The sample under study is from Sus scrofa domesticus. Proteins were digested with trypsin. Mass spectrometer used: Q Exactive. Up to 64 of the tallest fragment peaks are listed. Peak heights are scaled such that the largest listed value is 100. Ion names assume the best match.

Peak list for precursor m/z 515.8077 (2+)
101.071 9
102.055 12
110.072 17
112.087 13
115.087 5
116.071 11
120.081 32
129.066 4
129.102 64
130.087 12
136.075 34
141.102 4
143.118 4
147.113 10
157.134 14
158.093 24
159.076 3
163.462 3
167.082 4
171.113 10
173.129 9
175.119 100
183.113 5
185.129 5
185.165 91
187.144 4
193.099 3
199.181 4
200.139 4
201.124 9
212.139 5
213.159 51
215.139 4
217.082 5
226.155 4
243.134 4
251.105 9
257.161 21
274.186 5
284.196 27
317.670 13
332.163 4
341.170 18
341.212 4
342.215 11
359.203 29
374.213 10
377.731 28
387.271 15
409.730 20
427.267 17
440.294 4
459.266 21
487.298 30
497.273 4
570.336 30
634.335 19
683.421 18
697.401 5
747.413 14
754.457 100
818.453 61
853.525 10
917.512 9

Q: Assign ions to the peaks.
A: y1 +R at 175.119; y3 +PS at 359.203; y4 +K at 487.298; y5 +M[+15.9949] at 634.335; y5++ at 317.670; y6 +L at 747.413; y6++ at 374.213; y7 +A at 818.453; y7++ at 409.730; y8++ +V at 459.266; b2 +IV at 213.159; b3 +A at 284.196; y1-NH3 at 158.093; y5-CH4SO at 570.336; y6-CH4SO at 683.421; y6-CH4SO++ at 342.215; y7-CH4SO at 754.457; y7-CH4SO++ at 377.731; y8-CH4SO at 853.525; y8-CH4SO++ at 427.267; a2 at 185.165; int VA-CO at 143.118; int AL-CO at 157.134; int VA at 171.113; int AL at 185.129; int KP at 226.155; int ALM[+15.9949] at 332.163; Imm-R-NH3 at 112.087

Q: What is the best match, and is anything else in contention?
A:
- IVALM[+15.9949]KPSR (prob. 99%)

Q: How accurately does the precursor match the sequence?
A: Error +0.3 ppm vs. calculated m/z 515.8075.

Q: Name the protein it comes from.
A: Annexin (A0A8D0ZKN2), residues 81 to 89; it is shared, with other genes numbering 2.